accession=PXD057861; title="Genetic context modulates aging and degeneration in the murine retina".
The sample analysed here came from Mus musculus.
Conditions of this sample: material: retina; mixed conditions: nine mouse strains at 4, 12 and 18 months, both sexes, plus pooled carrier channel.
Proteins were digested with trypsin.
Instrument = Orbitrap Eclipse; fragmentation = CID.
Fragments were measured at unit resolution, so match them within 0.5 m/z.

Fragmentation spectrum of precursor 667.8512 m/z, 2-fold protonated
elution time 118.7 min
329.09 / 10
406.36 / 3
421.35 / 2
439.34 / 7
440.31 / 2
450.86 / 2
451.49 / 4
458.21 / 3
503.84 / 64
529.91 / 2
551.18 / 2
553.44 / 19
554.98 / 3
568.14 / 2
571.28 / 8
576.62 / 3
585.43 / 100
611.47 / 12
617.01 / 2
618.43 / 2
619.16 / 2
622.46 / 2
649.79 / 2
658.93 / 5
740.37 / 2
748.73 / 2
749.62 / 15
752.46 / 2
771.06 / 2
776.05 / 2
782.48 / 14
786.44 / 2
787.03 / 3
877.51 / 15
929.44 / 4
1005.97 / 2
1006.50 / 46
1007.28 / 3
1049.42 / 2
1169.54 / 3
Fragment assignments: y2 at 329.09, b1 at 406.36, y3 at 458.21, b2 at 553.44, a3 at 622.46, parent-18(2+) at 658.93, b4 at 749.62, y6 at 782.48, b5 at 877.51, y7 at 929.44, b6 at 1006.50, b7 at 1169.54
Interpretation: (tmtpro)-TFPVQEYF - confident, 99%
Modifications: a TMTpro tag on the N-terminus; Chemical formula: C59[13C]7H92N10[15N]2O17; Monoisotopic mass: 1333.6879 Da; Explained intensity: 37%; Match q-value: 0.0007; Termini: one end was not made by the enzyme